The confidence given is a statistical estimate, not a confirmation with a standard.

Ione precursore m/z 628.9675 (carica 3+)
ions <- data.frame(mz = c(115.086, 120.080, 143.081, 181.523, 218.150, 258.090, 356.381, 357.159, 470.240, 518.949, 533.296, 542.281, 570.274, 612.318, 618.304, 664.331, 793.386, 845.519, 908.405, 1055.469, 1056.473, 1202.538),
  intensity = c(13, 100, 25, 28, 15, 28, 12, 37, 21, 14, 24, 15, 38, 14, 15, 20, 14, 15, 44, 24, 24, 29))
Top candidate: AAAPC(cam)VIFFDEMDSIAK (prob. 99%)
Calculated mass: 1883.8798 Da
Precursor error: +0.5 ppm
Matched intensity: 80%
Cleavages seen: 9 of 16
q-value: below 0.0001
Protein: Cell division protein CDC48AP (CDC48AP, A0A125YJG8)
Position in protein: 819-835
Protein's organism: Toxoplasma gondii
Measured neutral mass: 1883.881 Da
Order not shown by the fragments: A3-V6, D13-I15, A16-K17
Explained peaks: a2+ at 115.086; immonium F at 120.080; b2+ at 143.081; y2+ at 218.150; internal-PC(cam) at 258.090; internal-PC(cam)V at 357.159; internal-PC(cam)VI at 470.240; y5+ at 533.296; b6+ at 570.274; y6+ at 664.331; y7+ at 793.386; y8+ at 908.405; y9+ at 1055.469; y9+ M+1 at 1056.473; y10+ at 1202.538

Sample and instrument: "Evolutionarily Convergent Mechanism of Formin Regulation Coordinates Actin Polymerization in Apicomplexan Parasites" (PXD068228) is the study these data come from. Sample source (organism): Toxoplasma gondii ME49. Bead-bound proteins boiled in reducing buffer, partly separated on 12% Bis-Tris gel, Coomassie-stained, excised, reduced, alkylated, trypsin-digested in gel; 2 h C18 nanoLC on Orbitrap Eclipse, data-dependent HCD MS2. The sample: strain: ME49; extract: in-gel tryptic digest. Enzyme: trypsin. Mass spectrometer used: Orbitrap Eclipse.